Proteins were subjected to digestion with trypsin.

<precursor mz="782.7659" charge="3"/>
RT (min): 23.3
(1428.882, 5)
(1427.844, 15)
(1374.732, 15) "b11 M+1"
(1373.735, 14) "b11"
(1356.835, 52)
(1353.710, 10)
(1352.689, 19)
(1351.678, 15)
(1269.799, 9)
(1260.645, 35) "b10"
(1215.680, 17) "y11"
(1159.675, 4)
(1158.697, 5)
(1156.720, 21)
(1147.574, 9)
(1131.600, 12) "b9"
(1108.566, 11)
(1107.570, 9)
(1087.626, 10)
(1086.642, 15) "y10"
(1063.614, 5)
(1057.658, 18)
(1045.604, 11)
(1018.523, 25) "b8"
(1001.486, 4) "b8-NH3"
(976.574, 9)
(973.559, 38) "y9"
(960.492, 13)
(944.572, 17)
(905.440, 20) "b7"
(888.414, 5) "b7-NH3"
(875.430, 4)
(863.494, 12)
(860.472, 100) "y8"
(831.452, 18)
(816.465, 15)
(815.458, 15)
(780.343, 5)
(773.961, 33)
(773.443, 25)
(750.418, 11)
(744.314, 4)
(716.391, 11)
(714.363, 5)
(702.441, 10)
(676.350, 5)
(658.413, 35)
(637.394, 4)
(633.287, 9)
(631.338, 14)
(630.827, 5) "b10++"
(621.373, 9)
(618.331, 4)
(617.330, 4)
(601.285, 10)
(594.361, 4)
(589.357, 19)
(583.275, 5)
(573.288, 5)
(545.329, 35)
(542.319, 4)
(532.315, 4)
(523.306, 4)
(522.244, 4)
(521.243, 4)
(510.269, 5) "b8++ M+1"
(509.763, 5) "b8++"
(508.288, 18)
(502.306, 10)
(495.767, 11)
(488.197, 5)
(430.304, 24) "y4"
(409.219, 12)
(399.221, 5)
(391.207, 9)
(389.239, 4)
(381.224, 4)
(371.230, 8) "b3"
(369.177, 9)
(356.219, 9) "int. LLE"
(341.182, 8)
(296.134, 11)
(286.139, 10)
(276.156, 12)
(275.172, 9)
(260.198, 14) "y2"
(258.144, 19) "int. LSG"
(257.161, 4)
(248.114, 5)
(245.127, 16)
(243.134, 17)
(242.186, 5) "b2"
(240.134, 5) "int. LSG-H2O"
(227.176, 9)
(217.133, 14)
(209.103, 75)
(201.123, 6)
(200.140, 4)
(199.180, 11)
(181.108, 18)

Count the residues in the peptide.
It has 20 residues.

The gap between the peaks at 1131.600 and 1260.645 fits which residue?
Subtraction gives 129.045, which matches the residue mass of glutamate (E) (129.043).

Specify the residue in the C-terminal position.
The residue is lysine (K).

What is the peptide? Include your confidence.
- IKEEYQNLLELIDDLSGILK - 99%

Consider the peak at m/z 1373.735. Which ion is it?
mz=1373.735; ion=b11; description=the first 11 residues (IKEEYQNLLEL), charge 1+

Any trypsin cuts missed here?
Missed cleavages: 1; C-terminal to K2.